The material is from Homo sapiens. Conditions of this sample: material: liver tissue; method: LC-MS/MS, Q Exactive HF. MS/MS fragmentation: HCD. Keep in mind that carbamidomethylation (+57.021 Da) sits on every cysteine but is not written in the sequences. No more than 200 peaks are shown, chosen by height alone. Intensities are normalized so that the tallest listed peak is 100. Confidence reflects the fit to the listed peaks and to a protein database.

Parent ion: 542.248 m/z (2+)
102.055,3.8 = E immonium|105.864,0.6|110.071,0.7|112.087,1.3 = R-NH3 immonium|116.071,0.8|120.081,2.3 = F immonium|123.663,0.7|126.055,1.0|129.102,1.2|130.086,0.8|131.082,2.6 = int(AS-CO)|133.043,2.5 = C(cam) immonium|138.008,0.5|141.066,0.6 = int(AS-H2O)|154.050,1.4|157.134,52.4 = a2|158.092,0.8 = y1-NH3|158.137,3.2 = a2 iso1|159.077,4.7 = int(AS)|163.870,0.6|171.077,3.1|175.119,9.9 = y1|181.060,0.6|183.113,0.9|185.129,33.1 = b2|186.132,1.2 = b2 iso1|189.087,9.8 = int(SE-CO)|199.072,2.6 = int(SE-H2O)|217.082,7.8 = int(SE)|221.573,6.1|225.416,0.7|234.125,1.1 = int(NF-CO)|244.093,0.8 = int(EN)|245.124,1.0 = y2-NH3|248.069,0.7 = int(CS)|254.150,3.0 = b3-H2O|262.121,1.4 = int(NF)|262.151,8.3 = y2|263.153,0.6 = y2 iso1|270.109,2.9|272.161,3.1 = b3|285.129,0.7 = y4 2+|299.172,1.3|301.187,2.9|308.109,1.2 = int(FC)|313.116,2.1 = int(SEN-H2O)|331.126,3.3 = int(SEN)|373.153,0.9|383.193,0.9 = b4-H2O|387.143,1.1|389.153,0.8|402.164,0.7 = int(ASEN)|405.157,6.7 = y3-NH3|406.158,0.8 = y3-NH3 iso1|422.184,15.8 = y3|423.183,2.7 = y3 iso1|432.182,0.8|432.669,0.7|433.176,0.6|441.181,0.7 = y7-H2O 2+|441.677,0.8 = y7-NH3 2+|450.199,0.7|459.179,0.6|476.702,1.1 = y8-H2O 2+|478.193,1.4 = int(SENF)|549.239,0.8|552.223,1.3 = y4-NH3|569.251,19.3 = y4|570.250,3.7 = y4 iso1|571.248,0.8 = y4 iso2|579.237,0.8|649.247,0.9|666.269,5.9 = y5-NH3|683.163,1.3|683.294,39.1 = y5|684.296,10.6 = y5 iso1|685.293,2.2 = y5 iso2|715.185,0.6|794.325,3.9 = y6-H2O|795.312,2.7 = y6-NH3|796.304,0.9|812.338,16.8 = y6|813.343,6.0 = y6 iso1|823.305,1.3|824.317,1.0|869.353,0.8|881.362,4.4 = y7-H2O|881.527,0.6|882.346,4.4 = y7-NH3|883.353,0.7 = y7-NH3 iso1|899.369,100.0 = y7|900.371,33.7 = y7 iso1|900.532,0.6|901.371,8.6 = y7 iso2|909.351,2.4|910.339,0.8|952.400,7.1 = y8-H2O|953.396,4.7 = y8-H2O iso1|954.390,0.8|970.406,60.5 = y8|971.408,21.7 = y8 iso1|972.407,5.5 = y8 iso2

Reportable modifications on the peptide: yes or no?
No modifications to list.

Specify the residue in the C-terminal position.
Arginine, written R.

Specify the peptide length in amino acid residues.
A total of 9 residues.

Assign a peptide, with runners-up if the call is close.
IASENFCSR, firm, 99%

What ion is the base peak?
The peak at m/z 899.369 is the ion y7, which here means the last 7 residues (SENFCSR), charge 1+.

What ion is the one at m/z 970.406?
The peak at m/z 970.406 is assigned to y8, which represents the last 8 residues (ASENFCSR), charge 1+.

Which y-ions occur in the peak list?
y1, y2, y3, y4, y5, y6, y7 and y8.